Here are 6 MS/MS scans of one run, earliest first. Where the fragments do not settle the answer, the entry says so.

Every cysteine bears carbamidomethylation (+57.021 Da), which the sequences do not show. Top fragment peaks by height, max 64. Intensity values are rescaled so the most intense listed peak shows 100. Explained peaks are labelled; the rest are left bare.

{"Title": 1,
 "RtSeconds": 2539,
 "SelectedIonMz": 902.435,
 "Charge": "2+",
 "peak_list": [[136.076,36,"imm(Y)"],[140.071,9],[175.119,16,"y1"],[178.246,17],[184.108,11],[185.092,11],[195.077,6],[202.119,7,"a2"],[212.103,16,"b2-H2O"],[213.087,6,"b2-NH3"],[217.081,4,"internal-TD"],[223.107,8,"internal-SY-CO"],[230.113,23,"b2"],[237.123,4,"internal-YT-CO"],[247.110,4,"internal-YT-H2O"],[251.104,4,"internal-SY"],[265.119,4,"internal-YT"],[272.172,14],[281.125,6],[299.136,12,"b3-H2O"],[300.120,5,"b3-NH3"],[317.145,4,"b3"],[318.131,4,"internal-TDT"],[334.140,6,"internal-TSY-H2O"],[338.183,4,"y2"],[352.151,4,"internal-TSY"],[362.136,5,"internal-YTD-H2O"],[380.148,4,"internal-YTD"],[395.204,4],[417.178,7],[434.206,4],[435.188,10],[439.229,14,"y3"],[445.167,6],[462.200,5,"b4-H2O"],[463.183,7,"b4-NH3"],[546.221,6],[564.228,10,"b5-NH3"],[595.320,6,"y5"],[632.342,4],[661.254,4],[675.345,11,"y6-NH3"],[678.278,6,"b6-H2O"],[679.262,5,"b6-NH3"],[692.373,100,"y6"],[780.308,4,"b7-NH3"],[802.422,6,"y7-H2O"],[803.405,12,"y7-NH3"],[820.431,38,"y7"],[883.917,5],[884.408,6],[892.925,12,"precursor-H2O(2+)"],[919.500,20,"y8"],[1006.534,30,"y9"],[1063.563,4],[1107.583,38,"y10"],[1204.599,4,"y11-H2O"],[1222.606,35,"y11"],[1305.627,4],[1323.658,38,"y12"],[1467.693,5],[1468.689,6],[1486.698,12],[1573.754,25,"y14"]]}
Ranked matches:
#1 QTSYTDTSVQPGVTYR picked at isotope +1 (confidence 99%)
Chemical formula: C77H119N21O29
Order taken from the database: Q1-T2, G12-V13

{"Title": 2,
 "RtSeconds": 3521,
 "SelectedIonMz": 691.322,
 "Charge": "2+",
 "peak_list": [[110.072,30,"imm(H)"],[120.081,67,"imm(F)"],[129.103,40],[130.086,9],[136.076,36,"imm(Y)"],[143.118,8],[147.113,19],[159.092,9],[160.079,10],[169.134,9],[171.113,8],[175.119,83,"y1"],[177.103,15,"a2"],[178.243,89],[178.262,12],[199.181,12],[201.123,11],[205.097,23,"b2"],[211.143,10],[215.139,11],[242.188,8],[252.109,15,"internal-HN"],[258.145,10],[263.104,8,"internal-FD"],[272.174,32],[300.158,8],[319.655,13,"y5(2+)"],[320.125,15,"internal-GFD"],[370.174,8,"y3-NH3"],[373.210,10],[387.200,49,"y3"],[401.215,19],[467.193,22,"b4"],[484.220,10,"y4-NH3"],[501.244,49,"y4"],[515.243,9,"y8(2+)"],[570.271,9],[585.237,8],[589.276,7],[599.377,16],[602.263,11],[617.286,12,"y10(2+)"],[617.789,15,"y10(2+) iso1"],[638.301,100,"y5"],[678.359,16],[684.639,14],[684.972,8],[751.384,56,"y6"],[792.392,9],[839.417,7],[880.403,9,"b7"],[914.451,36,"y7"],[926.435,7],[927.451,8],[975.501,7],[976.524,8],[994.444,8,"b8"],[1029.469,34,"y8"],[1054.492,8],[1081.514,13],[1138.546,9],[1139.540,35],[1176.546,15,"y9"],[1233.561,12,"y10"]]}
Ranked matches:
#1 FGFDYIHNPDR picked at isotope +1 (confidence 99%)
Chemical formula: C64H85N17O18
Order taken from the database: P9-D10

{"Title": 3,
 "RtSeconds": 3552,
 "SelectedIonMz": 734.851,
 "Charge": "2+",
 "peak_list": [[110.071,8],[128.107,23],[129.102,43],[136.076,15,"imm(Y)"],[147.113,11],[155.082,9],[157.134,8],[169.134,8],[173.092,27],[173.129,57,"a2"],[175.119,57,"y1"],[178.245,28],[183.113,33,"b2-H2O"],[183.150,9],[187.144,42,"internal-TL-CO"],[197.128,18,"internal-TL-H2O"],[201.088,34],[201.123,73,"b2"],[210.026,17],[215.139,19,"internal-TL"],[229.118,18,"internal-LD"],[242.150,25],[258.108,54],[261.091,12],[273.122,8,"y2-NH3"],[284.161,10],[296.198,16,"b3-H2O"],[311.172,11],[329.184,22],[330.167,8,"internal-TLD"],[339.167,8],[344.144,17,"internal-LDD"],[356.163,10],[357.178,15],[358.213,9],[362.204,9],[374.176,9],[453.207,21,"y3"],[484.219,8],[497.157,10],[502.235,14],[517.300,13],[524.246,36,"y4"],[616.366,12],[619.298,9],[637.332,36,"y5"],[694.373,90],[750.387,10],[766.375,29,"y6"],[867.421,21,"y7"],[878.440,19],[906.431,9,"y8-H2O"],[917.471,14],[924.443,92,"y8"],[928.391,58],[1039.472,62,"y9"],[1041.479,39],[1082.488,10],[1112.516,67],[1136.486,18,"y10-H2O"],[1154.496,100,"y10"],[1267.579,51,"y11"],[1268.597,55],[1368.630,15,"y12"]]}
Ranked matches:
#1 VTLDDGTELAYDR picked at isotope +1 (confidence 99%)
Chemical formula: C62H98N16O25
Order taken from the database: Y11-D12

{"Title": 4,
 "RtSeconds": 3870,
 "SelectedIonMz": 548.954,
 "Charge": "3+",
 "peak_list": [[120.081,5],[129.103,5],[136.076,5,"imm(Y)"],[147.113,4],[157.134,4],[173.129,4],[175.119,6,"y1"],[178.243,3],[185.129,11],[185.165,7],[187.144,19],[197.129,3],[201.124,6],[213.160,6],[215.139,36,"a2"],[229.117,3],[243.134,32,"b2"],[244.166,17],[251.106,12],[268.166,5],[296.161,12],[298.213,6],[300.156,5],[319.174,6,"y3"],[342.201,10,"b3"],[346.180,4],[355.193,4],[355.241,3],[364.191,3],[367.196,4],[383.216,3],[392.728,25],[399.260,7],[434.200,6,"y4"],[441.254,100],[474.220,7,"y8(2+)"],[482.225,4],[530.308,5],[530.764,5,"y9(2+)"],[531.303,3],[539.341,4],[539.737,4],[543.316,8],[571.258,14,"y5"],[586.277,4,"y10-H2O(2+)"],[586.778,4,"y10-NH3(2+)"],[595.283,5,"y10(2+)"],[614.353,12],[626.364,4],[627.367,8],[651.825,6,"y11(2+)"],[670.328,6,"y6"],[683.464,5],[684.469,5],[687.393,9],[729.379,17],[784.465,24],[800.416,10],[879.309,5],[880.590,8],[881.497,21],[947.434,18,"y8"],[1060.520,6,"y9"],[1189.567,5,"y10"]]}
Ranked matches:
#1 IEVLEIYNVHDSGR picked at isotope +1 (confidence 99%)
Chemical formula: C72H114N20O24
Order taken from the database: I1-E2, Y7-N8, S12-G13

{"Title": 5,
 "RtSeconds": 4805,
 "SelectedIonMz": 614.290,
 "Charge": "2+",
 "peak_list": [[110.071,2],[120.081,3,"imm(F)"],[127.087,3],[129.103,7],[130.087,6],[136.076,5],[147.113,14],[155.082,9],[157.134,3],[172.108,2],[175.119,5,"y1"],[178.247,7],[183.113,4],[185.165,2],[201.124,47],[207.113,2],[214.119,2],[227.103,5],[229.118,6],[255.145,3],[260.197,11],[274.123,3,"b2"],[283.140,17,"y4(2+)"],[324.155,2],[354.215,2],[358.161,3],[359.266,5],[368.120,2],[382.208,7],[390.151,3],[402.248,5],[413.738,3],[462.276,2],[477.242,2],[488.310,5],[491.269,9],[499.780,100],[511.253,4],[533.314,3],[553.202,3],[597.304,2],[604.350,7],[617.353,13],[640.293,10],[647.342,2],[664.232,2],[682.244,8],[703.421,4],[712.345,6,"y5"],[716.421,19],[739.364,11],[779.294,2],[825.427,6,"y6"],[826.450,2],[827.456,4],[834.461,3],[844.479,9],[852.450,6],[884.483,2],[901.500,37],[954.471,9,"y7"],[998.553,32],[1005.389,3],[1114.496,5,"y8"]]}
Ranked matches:
#1 ICELFNFER (confidence 65%)

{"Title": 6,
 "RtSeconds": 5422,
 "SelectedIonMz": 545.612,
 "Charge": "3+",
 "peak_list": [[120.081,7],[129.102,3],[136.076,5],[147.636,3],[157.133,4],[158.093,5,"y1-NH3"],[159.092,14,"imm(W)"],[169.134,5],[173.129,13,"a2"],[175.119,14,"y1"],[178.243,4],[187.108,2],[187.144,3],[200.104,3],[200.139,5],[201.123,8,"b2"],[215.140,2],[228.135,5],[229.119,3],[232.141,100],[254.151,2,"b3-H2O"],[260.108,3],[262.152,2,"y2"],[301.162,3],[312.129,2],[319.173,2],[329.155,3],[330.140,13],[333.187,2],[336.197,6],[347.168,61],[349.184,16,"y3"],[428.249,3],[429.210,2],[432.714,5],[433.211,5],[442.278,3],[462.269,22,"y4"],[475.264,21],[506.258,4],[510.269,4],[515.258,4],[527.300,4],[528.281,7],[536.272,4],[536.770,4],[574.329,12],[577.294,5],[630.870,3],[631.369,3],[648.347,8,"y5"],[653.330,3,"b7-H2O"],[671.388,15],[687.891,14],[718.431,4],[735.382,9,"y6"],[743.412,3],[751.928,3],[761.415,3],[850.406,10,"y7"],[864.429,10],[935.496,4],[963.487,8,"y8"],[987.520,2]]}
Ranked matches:
#1 TVAQAEALDSWLSSR picked at isotope +1 (confidence 99%)
Chemical formula: C70H112N20O25
Order taken from the database: T1-V2, A3-A7

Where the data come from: Organism: Moorella thermoacetica ATCC 39073. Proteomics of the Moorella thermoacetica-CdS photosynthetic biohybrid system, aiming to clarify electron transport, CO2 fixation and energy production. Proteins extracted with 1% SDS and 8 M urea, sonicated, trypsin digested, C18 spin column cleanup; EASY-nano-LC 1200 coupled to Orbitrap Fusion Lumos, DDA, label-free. The sample was digested using trypsin. Fragmentation was carried out by HCD, with Orbitrap Fusion Lumos as the instrument.